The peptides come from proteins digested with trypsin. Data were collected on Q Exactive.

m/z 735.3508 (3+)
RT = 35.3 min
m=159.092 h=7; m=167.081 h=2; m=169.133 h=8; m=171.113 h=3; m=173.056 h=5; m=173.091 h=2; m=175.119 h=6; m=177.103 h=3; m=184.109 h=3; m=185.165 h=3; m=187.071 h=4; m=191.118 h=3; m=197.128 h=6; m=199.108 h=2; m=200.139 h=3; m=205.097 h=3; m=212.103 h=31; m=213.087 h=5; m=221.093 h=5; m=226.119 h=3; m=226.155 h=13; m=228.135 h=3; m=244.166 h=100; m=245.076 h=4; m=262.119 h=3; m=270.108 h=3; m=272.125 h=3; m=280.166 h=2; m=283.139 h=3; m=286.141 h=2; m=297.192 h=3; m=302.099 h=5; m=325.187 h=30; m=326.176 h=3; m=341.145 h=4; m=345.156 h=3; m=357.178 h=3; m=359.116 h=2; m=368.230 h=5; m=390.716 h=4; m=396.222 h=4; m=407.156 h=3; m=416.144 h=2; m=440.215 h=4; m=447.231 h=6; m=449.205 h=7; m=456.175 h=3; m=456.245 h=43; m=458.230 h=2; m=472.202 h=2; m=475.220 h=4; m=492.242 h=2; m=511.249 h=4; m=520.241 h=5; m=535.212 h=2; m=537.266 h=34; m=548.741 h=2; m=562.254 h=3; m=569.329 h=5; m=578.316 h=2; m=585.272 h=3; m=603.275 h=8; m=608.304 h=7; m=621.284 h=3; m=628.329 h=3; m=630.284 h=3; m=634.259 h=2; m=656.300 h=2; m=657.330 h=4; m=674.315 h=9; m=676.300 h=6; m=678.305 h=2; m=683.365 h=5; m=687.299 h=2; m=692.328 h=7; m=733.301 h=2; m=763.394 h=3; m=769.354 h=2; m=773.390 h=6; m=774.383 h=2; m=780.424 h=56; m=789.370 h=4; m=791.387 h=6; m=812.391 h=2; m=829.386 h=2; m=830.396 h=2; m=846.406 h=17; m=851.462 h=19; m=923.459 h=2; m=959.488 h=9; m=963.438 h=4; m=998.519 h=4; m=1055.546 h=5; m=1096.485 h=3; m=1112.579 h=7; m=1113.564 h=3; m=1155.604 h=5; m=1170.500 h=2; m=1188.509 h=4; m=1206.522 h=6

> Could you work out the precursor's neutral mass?
The m/z less the proton mass (1.00728), all multiplied by 3, is 2203.031 Da.

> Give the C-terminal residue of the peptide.
It is lysine (K).

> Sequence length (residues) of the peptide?
22 residues long.

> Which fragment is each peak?
171.113 → internal GL
173.056 → internal GD
173.091 → internal AT
177.103 → internal GF-CO
184.109 → internal PN-CO
187.071 → internal DA
200.139 → internal NI-CO
205.097 → internal GF
212.103 → internal PN
213.087 → internal PD
221.093 → b2
226.155 → y2-H2O
228.135 → internal NI
244.166 → y2
245.076 → internal DE
262.119 → internal GGF
272.125 → internal VGD
283.139 → internal APN
286.141 → internal GLD
302.099 → internal GDE
325.187 → internal PNI
357.178 → internal GLDA
390.716 → y7 2+
396.222 → internal APNI
440.215 → internal NIPD
449.205 → b4
456.245 → y4
492.242 → a5
520.241 → b5
537.266 → internal PNIPD
569.329 → y5
603.275 → b6-H2O
621.284 → b6
674.315 → b7-H2O
683.365 → y6
692.328 → b7
763.394 → y7-NH3
773.390 → b8-H2O
780.424 → y7
791.387 → b8
830.396 → b9-H2O
851.462 → y8
963.438 → b10
998.519 → y9
1055.546 → y10
1112.579 → y11
1188.509 → b13-H2O
1206.522 → b13

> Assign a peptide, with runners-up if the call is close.
#1 YGLDATAVGDEGGFAPNIPDPK (90%)

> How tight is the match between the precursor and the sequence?
Taking 735.3551 as the calculated m/z, the error equals -5.8 ppm.

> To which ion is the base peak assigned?
The ion y2 accounts for m/z 244.166: the last 2 residues (PK), charge 1+.

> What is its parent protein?
Enolase (M513_09564, A0A085LX43), residues 266 to 287 (other genes whose proteins hold it: 1).

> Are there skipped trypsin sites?
No.